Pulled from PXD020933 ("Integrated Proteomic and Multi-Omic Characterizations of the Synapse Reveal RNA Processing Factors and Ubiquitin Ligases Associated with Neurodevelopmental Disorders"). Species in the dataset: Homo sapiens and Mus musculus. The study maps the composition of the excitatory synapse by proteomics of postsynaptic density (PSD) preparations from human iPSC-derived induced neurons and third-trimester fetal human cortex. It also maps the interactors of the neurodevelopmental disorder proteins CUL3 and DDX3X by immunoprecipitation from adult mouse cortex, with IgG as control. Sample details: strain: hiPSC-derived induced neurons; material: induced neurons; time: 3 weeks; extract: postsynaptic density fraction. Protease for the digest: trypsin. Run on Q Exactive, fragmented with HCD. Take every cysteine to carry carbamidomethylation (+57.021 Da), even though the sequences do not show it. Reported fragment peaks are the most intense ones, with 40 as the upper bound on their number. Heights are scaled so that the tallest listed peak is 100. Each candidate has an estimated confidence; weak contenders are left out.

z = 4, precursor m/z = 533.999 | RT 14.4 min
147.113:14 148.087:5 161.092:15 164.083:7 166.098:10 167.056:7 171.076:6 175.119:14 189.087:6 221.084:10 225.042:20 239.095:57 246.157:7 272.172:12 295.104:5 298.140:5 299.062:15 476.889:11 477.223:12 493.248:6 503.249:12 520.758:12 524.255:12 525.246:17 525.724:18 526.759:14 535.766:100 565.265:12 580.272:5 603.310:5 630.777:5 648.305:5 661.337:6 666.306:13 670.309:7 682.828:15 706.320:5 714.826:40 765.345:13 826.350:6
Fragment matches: 714.826: y13^2, 682.828: y13-CH4SO^2, 161.092: a2, 147.113: y1, 666.306: y12^2, 765.345: y14^2, 477.223: y13^3 iso1, 565.265: y5, 476.889: y13^3, 670.309: internal PAEEKD, 189.087: b2, 171.076: b2-H2O, 630.777: y11^2, 706.320: y13-NH3^2, 298.140: internal PAE
Peptide candidates:
1. STTSQVTPAEEKDGHSPM[+15.9949]SK 90%
Molecular formula: C86H141N25O36S; Calculated mass: 2131.9692 Da; Matched intensity: 32%; Neutral mass: 2131.967 Da; Stretches of unproven order: S1-T2, T3-V6, E10-H15, S16-S19